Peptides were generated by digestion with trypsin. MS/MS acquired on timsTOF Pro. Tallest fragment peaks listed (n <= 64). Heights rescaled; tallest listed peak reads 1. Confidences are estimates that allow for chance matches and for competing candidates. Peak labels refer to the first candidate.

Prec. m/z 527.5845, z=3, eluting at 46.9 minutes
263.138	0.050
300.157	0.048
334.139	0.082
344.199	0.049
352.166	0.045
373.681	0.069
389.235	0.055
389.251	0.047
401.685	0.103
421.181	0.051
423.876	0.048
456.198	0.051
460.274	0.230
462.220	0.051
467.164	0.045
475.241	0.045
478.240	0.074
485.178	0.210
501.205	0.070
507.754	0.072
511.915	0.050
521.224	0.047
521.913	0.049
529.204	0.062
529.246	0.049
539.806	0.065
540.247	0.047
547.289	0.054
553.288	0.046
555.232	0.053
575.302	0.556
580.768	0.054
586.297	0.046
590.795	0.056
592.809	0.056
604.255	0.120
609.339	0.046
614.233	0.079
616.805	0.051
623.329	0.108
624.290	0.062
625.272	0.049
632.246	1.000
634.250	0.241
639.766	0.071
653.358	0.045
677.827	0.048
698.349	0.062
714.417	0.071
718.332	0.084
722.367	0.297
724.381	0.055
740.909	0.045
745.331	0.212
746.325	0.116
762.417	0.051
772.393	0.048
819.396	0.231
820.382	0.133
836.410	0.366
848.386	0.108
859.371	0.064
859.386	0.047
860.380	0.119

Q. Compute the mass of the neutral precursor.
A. 1579.732 Da, which is the difference m/z − 1.00728 multiplied by 3.

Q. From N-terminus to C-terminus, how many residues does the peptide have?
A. Its length is 13 residues.

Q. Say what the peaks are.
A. 389.235 = y3+, 460.274 = y4+, 575.302 = y5+, 722.367 = y6+, 836.410 = y7+, 485.178 = b4+, 632.246 = b5+, 745.331 = b6+, 859.371 = b7+, 467.164 = b4-H2O+, 614.233 = b5-H2O+, 421.181 = b7-H2O++, 604.255 = a5+, 334.139 = int FDA, 501.205 = int HTDF

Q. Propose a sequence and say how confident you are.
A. MHTDFLNFDAIEK
Confidence: 0.99

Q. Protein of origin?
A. Xaa-Pro aminopeptidase (FSA04_22210, A0A5C6KC21), residues 410 to 422 (other genes whose proteins hold it: 3).

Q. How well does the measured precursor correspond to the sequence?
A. Theory gives m/z 527.5853; the error is then -1.5 ppm.

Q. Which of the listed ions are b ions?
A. b4, b5, b6 and b7.